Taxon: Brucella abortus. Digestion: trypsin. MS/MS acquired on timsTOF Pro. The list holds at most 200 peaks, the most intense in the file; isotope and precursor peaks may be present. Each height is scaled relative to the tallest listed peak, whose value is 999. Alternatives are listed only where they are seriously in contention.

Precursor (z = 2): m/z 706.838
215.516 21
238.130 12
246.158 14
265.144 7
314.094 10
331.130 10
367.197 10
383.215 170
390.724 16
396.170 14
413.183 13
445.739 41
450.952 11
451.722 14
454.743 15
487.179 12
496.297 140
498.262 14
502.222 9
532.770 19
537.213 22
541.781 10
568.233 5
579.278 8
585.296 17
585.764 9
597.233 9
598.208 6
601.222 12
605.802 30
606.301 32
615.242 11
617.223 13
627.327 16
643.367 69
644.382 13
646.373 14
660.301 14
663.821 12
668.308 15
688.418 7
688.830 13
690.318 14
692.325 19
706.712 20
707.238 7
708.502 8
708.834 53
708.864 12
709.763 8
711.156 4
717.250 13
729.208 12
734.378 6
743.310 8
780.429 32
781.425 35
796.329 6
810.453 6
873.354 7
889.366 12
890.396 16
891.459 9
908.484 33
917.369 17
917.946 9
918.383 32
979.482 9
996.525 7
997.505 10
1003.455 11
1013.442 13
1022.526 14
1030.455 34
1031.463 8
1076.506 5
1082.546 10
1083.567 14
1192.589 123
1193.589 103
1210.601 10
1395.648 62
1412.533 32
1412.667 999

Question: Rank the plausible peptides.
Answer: {"SDQSSQHFIHAR": "99%"}

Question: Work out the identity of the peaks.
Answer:
246.158 → y2
314.094 → b3-NH3
331.130 → b3
383.215 → y3
390.724 → y6++
454.743 → y7++
487.179 → b5-H2O
496.297 → y4
498.262 → y8++
532.770 → y9-H2O++
541.781 → y9++
605.802 → y10++
606.301 → y10++ 13C
615.242 → b6-H2O
643.367 → y5
780.429 → y6
891.459 → y7-NH3
908.484 → y7
917.369 → b8
1013.442 → b9-NH3
1030.455 → b9
1031.463 → b9 13C
1082.546 → y9
1192.589 → y10-H2O
1193.589 → y10-H2O 13C
1210.601 → y10
1412.667 → precursor

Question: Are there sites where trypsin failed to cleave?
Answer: None.